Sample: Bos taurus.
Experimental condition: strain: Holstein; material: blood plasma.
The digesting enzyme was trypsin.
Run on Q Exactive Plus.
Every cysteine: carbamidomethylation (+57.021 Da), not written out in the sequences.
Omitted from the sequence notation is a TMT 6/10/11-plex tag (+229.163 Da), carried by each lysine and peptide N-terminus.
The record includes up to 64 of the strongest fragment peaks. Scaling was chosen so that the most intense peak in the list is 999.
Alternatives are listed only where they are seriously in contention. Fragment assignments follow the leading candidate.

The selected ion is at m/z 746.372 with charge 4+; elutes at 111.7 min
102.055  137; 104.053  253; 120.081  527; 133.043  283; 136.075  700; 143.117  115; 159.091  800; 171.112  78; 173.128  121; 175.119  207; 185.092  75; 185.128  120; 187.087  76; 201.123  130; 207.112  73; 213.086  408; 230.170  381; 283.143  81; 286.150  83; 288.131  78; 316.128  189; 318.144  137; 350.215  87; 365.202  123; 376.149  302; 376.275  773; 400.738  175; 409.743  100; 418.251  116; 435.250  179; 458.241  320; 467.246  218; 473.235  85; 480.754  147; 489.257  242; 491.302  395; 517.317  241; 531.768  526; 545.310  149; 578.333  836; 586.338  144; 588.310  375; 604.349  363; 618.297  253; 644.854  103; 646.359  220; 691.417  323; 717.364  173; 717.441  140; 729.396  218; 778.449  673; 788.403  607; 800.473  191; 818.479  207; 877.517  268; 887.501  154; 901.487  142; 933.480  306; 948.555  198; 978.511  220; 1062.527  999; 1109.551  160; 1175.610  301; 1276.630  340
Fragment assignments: 175.12 is y1, 489.26 is y3, 618.30 is y4, 717.36 is y5, 788.40 is y6, 901.49 is y7, 1276.63 is y10, 418.25 is b2, 517.32 is b3, 604.35 is b4, 818.48 is b6, 978.51 is b7, 1109.55 is b8, 286.15 is y2-NH3, 586.34 is b4-H2O, 800.47 is b6-H2O, 376.15 is int YPD, 102.06 is imm. E, 104.05 is imm. M, 120.08 is imm. F, 133.04 is imm. C(cam), 136.08 is imm. Y, 159.09 is imm. W, 230.17 is tag ion
Interpretation: STVSLTCMVTSFYPDYIAVEWQR (confidence 0.99)
Modified residues: only the fixed ones | Chemical formula: C132[13C]4H205N30[15N]O40S2 | Bonds covered: 13 of 22 | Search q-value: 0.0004 | Measured neutral mass: 2981.459 Da | Order taken from the database: S1-T2, L5-T6, V9-Y13, P14-Y16, W21-Q22
Likely interfering peptide: DSITTWEILAVSLSDK (3+), giving 376.28 is y1, 491.30 is y2, 545.31 is b3, 578.33 is y3, 646.36 is b4, 691.42 is y4, 778.45 is y5, 877.52 is y6, 933.48 is b6, 948.56 is y7, 1062.53 is b7, 1175.61 is b8